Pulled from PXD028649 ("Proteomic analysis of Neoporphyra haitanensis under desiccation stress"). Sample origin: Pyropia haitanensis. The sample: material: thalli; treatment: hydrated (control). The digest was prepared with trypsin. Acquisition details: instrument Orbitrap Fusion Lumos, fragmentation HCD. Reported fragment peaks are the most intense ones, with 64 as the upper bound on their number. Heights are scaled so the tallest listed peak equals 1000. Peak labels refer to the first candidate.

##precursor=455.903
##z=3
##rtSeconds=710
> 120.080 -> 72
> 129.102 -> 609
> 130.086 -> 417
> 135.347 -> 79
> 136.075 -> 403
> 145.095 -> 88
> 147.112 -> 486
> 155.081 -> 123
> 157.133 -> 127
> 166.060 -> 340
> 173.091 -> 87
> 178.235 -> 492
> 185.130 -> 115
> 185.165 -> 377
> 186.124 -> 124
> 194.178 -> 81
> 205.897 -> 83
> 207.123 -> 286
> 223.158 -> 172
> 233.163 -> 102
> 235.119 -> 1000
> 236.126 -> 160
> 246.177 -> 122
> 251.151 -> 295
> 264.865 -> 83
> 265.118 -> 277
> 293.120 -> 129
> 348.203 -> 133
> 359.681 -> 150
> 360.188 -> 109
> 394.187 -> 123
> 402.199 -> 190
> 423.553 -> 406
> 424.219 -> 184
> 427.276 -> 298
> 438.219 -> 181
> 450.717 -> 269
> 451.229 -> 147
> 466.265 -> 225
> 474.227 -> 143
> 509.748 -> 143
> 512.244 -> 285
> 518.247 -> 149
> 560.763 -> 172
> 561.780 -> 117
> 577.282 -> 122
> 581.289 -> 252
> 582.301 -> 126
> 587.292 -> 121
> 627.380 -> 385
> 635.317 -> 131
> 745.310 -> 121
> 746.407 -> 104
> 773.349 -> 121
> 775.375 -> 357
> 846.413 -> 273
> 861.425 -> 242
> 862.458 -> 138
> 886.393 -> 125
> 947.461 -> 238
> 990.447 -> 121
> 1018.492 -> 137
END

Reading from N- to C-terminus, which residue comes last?
K (lysine).

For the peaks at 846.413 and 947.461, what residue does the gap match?
gap=101.048; residue=threonine (T); residue mass=101.048

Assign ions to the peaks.
y1-H2O at 129.102; y1-NH3 at 130.086; imm(Y) at 136.075; y1 at 147.112; a2 at 207.123; b2 at 235.119; y2 at 246.177; b3 at 348.203; y6(2+) at 359.681; y12(3+) at 423.553; b9(2+) at 450.717; y4 at 466.265; y9(2+) at 474.227; y10(2+) at 509.748; b11(2+) at 560.763; y5 at 581.289; y7 at 775.375; y8 at 846.413; y9 at 947.461; y10 at 1018.492

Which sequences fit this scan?
* PHLATAGHDYGVK [0.99]